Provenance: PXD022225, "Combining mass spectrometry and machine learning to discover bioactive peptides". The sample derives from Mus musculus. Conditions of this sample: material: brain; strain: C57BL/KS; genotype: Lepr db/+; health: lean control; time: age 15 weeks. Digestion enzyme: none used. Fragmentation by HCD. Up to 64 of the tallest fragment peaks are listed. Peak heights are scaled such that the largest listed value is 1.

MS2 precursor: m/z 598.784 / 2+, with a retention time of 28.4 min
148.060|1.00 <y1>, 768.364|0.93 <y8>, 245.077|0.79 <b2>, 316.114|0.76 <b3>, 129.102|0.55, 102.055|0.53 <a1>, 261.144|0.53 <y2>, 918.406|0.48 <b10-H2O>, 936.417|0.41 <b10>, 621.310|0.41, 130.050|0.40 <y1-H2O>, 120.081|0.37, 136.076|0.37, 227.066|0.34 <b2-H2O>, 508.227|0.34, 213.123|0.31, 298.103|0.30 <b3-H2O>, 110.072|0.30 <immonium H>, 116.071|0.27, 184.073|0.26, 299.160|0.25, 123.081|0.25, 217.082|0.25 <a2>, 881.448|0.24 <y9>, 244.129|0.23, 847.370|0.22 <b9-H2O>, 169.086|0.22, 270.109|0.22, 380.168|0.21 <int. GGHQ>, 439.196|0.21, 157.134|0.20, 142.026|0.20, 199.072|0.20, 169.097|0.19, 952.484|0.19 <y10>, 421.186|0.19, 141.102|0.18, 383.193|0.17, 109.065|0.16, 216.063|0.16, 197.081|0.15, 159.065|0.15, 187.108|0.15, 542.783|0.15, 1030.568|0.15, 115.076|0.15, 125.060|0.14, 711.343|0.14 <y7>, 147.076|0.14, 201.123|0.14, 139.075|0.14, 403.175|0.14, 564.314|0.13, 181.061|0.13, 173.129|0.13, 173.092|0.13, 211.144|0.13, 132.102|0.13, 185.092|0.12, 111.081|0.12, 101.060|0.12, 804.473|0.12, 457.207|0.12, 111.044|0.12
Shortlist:
#1 EDALGGHQGALE [confident]
Modified residues: none
Explained intensity: 47%
Bond coverage: 6 of 11
Protein match: Corticoliberin (Crh, Q8CIT0)
Protein positions: 129-140
Measured neutral mass: 1195.553 Da